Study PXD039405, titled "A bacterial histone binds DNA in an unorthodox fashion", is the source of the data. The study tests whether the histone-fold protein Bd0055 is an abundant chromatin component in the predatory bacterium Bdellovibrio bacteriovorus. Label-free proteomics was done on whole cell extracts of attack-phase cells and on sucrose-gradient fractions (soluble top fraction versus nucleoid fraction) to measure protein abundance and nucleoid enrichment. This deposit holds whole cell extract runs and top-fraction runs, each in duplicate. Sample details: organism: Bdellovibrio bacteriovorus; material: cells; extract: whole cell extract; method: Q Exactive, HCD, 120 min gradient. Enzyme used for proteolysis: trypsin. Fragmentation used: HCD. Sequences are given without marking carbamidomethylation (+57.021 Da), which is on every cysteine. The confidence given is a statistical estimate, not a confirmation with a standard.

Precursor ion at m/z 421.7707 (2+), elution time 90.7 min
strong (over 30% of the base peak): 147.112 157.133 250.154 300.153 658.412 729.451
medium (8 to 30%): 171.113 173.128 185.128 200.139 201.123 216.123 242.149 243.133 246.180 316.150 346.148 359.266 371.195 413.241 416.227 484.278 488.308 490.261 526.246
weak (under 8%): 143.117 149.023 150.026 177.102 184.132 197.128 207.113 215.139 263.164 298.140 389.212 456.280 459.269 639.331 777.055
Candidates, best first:
#1 LAGLELVK | 0.99
Modifications: none; Molecular formula: C39H71N9O11; Precursor error: -0.5 ppm; Share of listed intensity explained: 63%; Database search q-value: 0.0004; Organism: Bdellovibrio bacteriovorus; Measured neutral mass: 841.527 Da
Marked peaks:
y1: 147.11
y2: 246.18
y3: 359.27
y4: 488.31
y6: 658.41
y7: 729.45
b2: 185.13
b3: 242.15
b5: 484.28
a2: 157.13
a5: 456.28
int(GL-CO): 143.12
int(GL): 171.11
int(LE-CO): 215.14
int(LE): 243.13
int(GLE): 300.15
int(AGLE): 371.20
int(GLEL): 413.24